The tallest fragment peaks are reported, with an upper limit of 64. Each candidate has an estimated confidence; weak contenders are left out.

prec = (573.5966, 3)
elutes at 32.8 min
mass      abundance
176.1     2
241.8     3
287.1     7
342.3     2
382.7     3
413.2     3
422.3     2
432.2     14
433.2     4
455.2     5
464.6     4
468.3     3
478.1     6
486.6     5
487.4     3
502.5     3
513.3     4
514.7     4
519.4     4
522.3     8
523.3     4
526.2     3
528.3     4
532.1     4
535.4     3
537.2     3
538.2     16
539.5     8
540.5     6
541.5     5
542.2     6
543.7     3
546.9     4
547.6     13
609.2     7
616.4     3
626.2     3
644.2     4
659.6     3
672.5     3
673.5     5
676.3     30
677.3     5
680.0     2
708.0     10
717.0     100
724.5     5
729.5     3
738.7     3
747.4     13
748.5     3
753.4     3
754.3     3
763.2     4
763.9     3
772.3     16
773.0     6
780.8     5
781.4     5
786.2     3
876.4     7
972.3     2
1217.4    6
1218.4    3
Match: (+57.02)-TQSKPEDEADEWAR - 0.80
What each peak is: 287.1 b2 | 422.3 b7 2+ | 432.2 y3 | 433.2 y3 isotope | 522.3 b9 2+ | 673.5 y11 2+ | 676.3 y5 | 677.3 y5 isotope | 708.0 y12-H2O 2+ | 717.0 y12 2+ | 747.4 y6 | 748.5 y6 isotope | 773.0 b13 2+ | 876.4 y7 | 1217.4 y10 | 1218.4 y10 isotope

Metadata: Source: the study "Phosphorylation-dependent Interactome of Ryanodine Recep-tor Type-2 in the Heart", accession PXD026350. Sample species: Mus musculus. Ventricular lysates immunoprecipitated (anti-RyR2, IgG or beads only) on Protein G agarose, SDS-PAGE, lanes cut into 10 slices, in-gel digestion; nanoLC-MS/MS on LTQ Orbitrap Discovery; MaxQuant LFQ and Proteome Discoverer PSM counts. Sample conditions: material: heart ventricle lysate. Enzyme used for proteolysis: trypsin. Spectra from LTQ Orbitrap Discovery, fragmentation method CID. Fragment masses are of low resolution, good to about 0.5 m/z.